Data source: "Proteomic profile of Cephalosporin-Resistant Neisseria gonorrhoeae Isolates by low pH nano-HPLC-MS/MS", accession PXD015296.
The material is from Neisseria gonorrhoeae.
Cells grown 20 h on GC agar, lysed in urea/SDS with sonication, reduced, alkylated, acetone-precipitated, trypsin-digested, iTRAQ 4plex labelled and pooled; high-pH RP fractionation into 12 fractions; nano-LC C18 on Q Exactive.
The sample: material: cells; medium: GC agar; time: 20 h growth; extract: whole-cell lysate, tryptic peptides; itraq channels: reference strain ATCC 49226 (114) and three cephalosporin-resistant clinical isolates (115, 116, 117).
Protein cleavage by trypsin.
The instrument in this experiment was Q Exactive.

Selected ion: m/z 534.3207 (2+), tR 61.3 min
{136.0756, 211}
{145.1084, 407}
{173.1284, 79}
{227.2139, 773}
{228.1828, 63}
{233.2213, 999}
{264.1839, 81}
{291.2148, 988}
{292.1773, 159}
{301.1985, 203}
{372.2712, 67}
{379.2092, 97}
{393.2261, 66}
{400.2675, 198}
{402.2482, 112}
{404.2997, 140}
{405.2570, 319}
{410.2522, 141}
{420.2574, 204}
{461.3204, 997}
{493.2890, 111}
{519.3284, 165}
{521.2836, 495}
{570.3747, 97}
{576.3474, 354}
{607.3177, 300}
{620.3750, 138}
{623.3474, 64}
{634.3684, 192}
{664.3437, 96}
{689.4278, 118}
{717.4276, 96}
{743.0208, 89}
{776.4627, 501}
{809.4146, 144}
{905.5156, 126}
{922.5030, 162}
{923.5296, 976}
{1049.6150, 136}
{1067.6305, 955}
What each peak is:
y(1)+ 291.2148
y(2)+ 404.2997
y(3)+ 461.3204
y(4)+ 576.3474
y(5)+ 689.4278
y(6)+ 776.4627
b(1)+ 292.1773
b(2)+ 379.2092
b(4)+ 607.3177
b(5)+ 664.3437
a(1)+ 264.1839
p+ 1067.6305
whole tag 145.1084
Possible peptides:
- (+144.10)-FSLDGLK(+144.10) (99%)
Elemental formula: C44[13C]6H82N10[15N]2O13; Calculated mass: 1066.6266 Da; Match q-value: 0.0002; Measured neutral mass: 1066.627 Da; Order not fixed by the main ion series: none
Likely co-fragmented peptide: (+144.10)-TFQLYSPTVEK(+144.10) (3+), giving b(2)+ 393.2261, y(2)+ 420.2574, y(3)+ 519.3284, b(3)+ 521.2836, y(4)+ 620.3750, b(4)+ 634.3684, y(5)+ 717.4276